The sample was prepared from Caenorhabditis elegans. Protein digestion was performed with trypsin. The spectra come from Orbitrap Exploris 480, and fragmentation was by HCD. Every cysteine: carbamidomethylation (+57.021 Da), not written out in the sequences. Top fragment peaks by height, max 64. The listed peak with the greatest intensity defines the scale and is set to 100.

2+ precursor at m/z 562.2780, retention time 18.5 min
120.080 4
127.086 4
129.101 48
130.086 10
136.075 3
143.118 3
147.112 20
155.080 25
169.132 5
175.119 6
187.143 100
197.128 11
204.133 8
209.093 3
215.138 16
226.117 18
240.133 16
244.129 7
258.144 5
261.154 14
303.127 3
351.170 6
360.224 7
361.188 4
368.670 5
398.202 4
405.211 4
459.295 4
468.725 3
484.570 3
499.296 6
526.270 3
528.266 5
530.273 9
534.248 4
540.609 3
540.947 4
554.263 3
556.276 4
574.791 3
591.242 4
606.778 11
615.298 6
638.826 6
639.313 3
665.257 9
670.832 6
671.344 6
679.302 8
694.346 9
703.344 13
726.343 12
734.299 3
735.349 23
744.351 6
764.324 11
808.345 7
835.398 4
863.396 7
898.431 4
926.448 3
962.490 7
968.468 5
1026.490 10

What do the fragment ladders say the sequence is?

The neutral mass of the precursor (m/z 562.2780, 2+) is 1122.541 Da.

Start at 19.018 (water plus a proton) and follow the y series from the C-terminus:
y1 147.112: +128.094 = K
y2 261.154: +114.042 = N
y3 360.224: +99.070 = V
y4 459.295: +99.071 = V
y(n) 898.431: +439.136 = a gap (residues unknown)
y(n) 1026.490: +128.059 = a gap that may be Q, or A + G (this step gives no order)
Delta (MH+ - last y): 97.06 = P

Starting from a proton (1.007), the b series reads from the N-terminus:
b2 155.080: +154.073 = a gap that may be G + P (this step gives no order)
b3 226.117: +71.037 = A
b(n) 665.257: +439.140 = a gap (residues unknown)
b(n) 764.324: +99.067 = V
b(n) 863.396: +99.072 = V
The gap from the last b ion to the whole peptide (MH+, less water) is 242.14, which corresponds to a gap that may be E + L/I, or K + N (this step gives no order)

Joining the ladders at b 155.080 and y 1026.490: 57.01 = G

The steps fix PGA(439.140 Da)VVNK, where a mass stands for residues that they leave open.

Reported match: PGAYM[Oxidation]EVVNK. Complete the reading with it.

- YM[Oxidation]E: calculated 439.141, observed 439.140
Total: 1122.538 Da calculated, 1122.541 Da from the precursor.

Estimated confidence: 0.99
Matched peaks: 127.086 -> a(2), 129.101 -> y(1)-H2O, 130.086 -> y(1)-NH3, 136.075 -> Y immonium, 147.112 -> y(1), 155.080 -> b(2), 226.117 -> b(3), 244.129 -> y(2)-NH3, 261.154 -> y(2), 360.224 -> y(3), 459.295 -> y(4), 530.273 -> parent-CH4SO^2, 665.257 -> b(6), 764.324 -> b(7), 835.398 -> a(8), 863.396 -> b(8), 898.431 -> y(7), 962.490 -> y(9)-CH4SO, 1026.490 -> y(9)